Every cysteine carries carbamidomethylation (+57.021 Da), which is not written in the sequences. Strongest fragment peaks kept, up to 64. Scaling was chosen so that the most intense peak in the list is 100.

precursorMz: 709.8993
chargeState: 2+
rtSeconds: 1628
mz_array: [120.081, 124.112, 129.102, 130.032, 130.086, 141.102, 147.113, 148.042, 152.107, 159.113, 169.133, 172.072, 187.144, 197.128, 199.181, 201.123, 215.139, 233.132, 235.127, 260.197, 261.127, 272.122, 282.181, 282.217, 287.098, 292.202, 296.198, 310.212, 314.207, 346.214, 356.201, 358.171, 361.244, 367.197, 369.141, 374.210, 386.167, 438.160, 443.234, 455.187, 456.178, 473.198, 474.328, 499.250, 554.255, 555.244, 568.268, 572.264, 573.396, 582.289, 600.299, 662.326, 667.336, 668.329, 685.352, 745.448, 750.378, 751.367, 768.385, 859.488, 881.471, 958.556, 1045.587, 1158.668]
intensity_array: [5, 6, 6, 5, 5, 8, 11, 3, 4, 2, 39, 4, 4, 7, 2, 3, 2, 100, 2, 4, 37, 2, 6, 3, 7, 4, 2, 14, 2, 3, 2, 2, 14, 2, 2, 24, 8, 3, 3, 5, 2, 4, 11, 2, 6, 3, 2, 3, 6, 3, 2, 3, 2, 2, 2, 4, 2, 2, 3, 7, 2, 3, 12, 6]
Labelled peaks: y1 147.113, y2 260.197, y3 361.244, y4 474.328, y5 573.396, y7 745.448, y8 859.488, y9 958.556, y10 1045.587, y11 1158.668, b2 261.127, b3 374.210, y1-H2O 129.102, y1-NH3 130.086, b2-CH4SO 197.128, b3-CH4SO 310.212, b3-H2O 356.201, b4-H2O 443.234, b9-CH4SO 881.471, a2 233.132, a3 346.214, internal-NG 172.072, internal-IT-CO 187.144, internal-IS 201.123, internal-IT 215.139, internal-GDV 272.122, internal-NGD 287.098, internal-IIS-H2O 296.198, internal-IIS 314.207, internal-SVNG 358.171, internal-VNGD 386.167
Ranking:
- M[Oxidation]IISVNGDVITIK (prob. 99%)
Modified residues: oxidation on M1
Calculated mass: 1417.7851 Da
Precursor mass error: -0.7 ppm
Backbone bonds with an ion: 10 of 12
Protein: Fatty acid-binding protein, adipocyte (FABP4, P15090)
Location: 41-53
Observed mass: 1417.784 Da
Residues whose order the peaks leave open: M1-I2, G7-D8

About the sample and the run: Organism(s): Homo sapiens. Experimental condition: material: breast tissue section, tumor-distant; clinical group: breast adenocarcinoma; method: label-free LC-MS/MS, Q Exactive. Which fragmentation method? HCD.